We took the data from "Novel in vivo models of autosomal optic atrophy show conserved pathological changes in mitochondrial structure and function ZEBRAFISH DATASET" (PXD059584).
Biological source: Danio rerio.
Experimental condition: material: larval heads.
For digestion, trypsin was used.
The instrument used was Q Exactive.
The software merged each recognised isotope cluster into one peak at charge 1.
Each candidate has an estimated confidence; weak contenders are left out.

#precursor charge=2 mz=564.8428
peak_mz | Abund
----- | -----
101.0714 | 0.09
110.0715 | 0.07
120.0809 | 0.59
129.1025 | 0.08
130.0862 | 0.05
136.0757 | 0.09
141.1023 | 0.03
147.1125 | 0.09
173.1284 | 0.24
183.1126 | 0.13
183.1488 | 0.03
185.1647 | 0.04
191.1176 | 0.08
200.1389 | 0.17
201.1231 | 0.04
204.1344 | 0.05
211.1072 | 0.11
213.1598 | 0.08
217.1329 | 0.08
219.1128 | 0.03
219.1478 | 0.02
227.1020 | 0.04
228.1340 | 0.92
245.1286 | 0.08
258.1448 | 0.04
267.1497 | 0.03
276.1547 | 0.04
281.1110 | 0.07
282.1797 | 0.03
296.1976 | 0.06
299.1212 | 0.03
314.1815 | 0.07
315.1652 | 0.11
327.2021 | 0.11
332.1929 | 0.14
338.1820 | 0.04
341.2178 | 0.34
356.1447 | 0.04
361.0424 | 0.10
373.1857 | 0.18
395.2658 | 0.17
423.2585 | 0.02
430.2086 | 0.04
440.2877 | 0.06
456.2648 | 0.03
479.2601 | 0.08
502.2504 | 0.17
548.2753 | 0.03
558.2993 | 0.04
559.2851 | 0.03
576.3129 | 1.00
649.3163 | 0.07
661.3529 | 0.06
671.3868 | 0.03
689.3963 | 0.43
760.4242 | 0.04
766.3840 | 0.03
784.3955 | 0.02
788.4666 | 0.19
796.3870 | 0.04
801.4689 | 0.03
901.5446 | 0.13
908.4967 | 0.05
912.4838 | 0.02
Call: INLVIPFQGK (99%)
Formula: C54H89N13O13 | Monoisotopic mass: 1127.6703 Da | Bond coverage: 8 of 9 | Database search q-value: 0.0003 | Residues whose order the peaks leave open: I1-N2
Assigned peaks: 147.1125 (y1), 204.1344 (y2), 332.1929 (y3), 479.2601 (y4), 576.3129 (y5), 689.3963 (y6), 788.4666 (y7), 901.5446 (y8), 228.1340 (b2), 341.2178 (b3), 440.2877 (b4), 129.1025 (y1-H2O), 130.0862 (y1-NH3), 314.1815 (y3-H2O), 315.1652 (y3-NH3), 559.2851 (y5-NH3), 211.1072 (b2-NH3), 423.2585 (b4-NH3), 200.1389 (a2), 185.1647 (internal-LV-CO), 213.1598 (internal-LV), 217.1329 (internal-PF-CO), 245.1286 (internal-PF), 327.2021 (internal-NLV), 373.1857 (internal-PFQ), 430.2086 (internal-PFQG), 101.0714 (immonium Q), 120.0809 (immonium F)